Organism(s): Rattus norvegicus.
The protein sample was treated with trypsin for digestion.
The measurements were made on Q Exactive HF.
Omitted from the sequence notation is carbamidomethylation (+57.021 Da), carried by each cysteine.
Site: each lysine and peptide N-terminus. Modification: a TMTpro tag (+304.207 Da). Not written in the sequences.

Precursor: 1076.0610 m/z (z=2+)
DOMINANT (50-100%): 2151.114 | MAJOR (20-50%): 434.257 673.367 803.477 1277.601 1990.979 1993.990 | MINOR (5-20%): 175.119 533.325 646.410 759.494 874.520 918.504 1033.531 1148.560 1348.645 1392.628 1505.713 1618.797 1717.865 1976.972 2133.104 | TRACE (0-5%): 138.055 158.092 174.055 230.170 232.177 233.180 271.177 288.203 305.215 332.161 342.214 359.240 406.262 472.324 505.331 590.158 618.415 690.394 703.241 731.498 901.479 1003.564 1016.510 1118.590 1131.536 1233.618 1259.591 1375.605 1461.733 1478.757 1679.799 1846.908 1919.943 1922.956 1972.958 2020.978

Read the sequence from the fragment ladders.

For precursor m/z 1076.0610 and charge 2+: neutral mass 2150.107 Da.

y ladder (C-terminus first), start = water + proton (19.018):
y1 175.119: +156.101 = R
y2 288.203: +113.084 = L/I
y3 359.240: +71.037 = A
y4 472.324: +113.084 = L/I
y 690.394: +218.070 = possibly A + M(+15.99), or M + S (order not shown)
y 803.477: +113.083 = L/I
y 918.504: +115.027 = D
y 1033.531: +115.027 = D
y 1148.560: +115.029 = D
y 1277.601: +129.041 = E
y 1392.628: +115.027 = D
y 1505.713: +113.085 = L/I
y 1618.797: +113.084 = L/I
y 1717.865: +99.068 = V
Delta (MH+ - last y): 433.25 = E with the terminal +304.21

Reading the b ions from the N-terminus, with a proton (1.007) as the start:
b1 434.257: +433.250 = E with the terminal +304.21
b2 533.325: +99.068 = V
b3 646.410: +113.085 = L/I
b4 759.494: +113.084 = L/I
b5 874.520: +115.026 = D
b6 1003.564: +129.044 = E
b7 1118.590: +115.026 = D
b8 1233.618: +115.028 = D
b9 1348.645: +115.027 = D
b10 1461.733: +113.088 = L/I
b 1679.799: +218.066 = possibly A + M(+15.99), or M + S (order not shown)

Putting the steps together: EVLLDEDDDL<218.066>LALR. This is not a full sequence. L is written for L/I.

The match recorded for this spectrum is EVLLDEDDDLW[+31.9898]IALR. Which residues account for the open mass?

218.066: W[+31.9898], 218.069 by calculation
Peptide mass: 2150.107 Da (calculated).

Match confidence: 0.90
What each peak is: 158.09 -> y1-NH3 | 175.12 -> y1 | 271.18 -> y2-NH3 | 288.20 -> y2 | 305.22 -> whole tag | 332.16 -> LW[+31.9898] internal | 342.21 -> y3-NH3 | 359.24 -> y3 | 406.26 -> a1 | 434.26 -> b1 | 472.32 -> y4 | 505.33 -> a2 | 533.33 -> b2 | 618.42 -> a3 | 646.41 -> b3 | 673.37 -> y5-NH3 | 690.39 -> y5 | 731.50 -> a4 | 759.49 -> b4 | 803.48 -> y6 | 874.52 -> b5 | 901.48 -> y7-NH3 | 918.50 -> y7 | 1003.56 -> b6 | 1016.51 -> y8-NH3 | 1033.53 -> y8 | 1118.59 -> b7 | 1131.54 -> y9-NH3 | 1148.56 -> y9 | 1233.62 -> b8 | 1259.59 -> y10-H2O | 1277.60 -> y10 | 1348.65 -> b9 | 1375.61 -> y11-NH3 | 1392.63 -> y11 | 1461.73 -> b10 | 1505.71 -> y12 | 1618.80 -> y13 | 1679.80 -> b11 | 1717.87 -> y14 | 2151.11 -> precursor